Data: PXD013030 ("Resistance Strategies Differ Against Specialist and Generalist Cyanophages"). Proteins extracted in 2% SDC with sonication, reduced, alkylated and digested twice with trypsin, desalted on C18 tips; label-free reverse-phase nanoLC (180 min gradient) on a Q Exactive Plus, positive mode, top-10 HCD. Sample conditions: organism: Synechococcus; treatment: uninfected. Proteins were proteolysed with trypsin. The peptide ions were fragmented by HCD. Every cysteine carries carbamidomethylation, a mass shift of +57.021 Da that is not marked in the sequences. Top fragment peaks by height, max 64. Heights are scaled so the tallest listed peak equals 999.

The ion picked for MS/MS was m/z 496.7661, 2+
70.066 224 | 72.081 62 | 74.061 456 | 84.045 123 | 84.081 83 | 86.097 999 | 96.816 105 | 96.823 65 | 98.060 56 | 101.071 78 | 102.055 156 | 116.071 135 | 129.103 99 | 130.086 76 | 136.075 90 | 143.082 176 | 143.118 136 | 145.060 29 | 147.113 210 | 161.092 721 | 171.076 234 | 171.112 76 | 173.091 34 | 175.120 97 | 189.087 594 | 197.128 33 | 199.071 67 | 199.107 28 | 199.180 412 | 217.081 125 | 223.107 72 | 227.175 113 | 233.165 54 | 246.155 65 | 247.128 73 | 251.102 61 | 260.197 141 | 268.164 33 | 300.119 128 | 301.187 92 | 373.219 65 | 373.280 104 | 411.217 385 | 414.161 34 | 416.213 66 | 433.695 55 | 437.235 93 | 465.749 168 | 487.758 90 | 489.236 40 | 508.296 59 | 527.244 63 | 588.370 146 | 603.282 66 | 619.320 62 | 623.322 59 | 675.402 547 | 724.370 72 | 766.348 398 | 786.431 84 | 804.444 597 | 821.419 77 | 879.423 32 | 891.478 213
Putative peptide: TSESSQLLK - 99%
Elemental formula: C41H73N11O17 | Mass error: -0.9 ppm | Bonds covered: 7 of 8
Matched peaks: y1 at 147.113, y2 at 260.197, y3 at 373.280, y5 at 588.370, y6 at 675.402, y7 at 804.444, y8 at 891.478, b2 at 189.087, y1-H2O at 129.103, y1-NH3 at 130.086, y7-H2O at 786.431, y8-H2O^2 at 437.235, b2-H2O at 171.076, b3-H2O at 300.119, a1 at 74.061, a2 at 161.092, parent-H2O^2 at 487.758, int. SE-H2O at 199.071, int. LL-CO at 199.180, int. SE at 217.081, int. LL at 227.175, int. SSQL at 416.213, E-H2O immonium at 84.045, K-NH3 immonium at 84.081, L/I immonium at 86.097, Q immonium at 101.071, E immonium at 102.055